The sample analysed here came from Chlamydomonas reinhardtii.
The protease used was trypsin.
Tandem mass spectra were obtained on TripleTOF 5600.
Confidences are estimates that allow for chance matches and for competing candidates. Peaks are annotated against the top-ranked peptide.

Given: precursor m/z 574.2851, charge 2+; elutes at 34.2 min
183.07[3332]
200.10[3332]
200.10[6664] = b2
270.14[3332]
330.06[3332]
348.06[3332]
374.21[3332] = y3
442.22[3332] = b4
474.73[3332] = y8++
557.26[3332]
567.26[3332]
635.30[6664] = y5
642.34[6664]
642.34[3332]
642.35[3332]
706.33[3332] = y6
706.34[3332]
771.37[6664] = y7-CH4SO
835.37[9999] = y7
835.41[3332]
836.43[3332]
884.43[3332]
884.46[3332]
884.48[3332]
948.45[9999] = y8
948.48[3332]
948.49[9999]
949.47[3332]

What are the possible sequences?
AQLEANM[Oxidation]QAR
Assignment confidence: high
Also possible: none in contention

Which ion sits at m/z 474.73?
The peak at m/z 474.73 is y8++: the last 8 residues (LEANMQAR), charge 2+.

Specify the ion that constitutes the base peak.
The m/z 835.37 peak is y7, meaning the last 7 residues (EANMQAR), charge 1+.